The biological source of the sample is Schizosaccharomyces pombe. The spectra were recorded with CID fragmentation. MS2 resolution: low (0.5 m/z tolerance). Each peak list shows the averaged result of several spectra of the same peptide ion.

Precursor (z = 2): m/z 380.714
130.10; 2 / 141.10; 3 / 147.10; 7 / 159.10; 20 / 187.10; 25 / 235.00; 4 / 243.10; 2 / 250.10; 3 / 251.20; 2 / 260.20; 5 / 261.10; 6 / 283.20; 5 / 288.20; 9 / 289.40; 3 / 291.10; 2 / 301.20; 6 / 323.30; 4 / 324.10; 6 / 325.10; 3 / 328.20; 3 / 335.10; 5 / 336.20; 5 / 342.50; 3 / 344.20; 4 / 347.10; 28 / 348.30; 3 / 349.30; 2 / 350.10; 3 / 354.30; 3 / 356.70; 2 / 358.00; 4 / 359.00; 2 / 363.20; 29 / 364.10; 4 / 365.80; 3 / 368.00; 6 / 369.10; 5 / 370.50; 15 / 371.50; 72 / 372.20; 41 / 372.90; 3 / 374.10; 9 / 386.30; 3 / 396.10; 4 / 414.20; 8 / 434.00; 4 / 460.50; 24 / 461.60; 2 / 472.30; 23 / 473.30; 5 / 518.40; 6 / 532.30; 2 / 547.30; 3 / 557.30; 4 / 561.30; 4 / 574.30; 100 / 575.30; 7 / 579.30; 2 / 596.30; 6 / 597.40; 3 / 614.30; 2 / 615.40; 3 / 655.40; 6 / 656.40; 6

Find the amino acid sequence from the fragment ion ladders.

Charge 2+ and m/z 380.714 put the neutral mass of the precursor at 759.413 Da.

y series (read from the C-terminus; start 19.018, water plus a proton):
y1 147.10: +128.08 = K/Q
y2 260.20: +113.10 = L/I
y3 347.10: +86.90 = S
y4 460.50: +113.40 = L/I
y5 574.30: +113.80 = N
Delta (MH+ - last y): 186.12 = possibly W, or A + D, or E + G, or S + V

The b ions, taken from the N-terminus, build up from a proton (1.007):
b? 187.10: +186.09 = possibly W, or A + D, or E + G, or S + V
b? 301.20: +114.10 = N
b? 414.20: +113.00 = L/I
b? 614.30: +200.10 = possibly A + E, or C + P, or L/I + S, or T + V
The gap from the last b ion to the whole peptide (MH+, less water) is 128.11, which corresponds to K/Q

What the steps support is [186.09]NLSL(K/Q); they leave the rest open. Any L could be I.

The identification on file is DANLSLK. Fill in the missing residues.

186.09 = DA (calculated 186.064)
Its calculated mass is 759.413 Da, and the precursor gives 759.413.

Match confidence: 98%
Matched peaks:
y1	147.10
y2	260.20
y3	347.10
y4	460.50
y5	574.30
b2	187.10
b3	301.20
b4	414.20
b6	614.30
b3-18	283.20
b6-18	596.30
a2	159.10
precursor-18^2	371.50
y4+i	461.60
y5+i	575.30